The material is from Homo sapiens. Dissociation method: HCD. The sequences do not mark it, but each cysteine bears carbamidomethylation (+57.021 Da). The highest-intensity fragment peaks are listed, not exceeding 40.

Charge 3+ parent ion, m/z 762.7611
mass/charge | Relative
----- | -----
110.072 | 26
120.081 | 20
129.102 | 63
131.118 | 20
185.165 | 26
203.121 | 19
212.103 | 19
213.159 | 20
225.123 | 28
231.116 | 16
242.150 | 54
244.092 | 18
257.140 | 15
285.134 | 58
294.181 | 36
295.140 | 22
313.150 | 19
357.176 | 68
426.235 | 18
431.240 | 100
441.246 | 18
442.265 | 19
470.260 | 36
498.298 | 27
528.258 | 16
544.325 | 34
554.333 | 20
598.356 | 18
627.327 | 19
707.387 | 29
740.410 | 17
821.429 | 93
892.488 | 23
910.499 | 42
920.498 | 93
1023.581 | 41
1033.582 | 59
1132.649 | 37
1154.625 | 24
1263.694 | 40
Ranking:
- IQDLKPNTIMVLVNYIHFK | 99%
Chemical formula: C107H172N26O27S
Monoisotopic mass: 2285.2606 Da
Mass error: +0.4 ppm
From protein: Thyroxine-binding globulin (SERPINA7, P05543)
Residues the ladder does not order: I1-Q2, P6-T8, F18-K19
What each peak is:
110.072 immonium H
120.081 immonium F
129.102 y1-H2O
185.165 int. VL-CO
203.121 int. MV-CO
212.103 int. PN
213.159 int. VL
225.123 b2-NH3
231.116 int. MV
242.150 b2
244.092 int. QD
257.140 int. HF-CO
285.134 int. HF
294.181 y2
295.140 int. PNT-H2O
313.150 int. PNT
357.176 b3
426.235 int. PNTI
431.240 y3
441.246 int. KPNT
442.265 a4
470.260 b4
528.258 int. NYIH
544.325 y4
598.356 b5
707.387 y5
821.429 y6
892.488 b8-H2O
910.499 b8
920.498 y7
1023.581 b9
1033.582 y8
1132.649 y9
1154.625 b10
1263.694 y10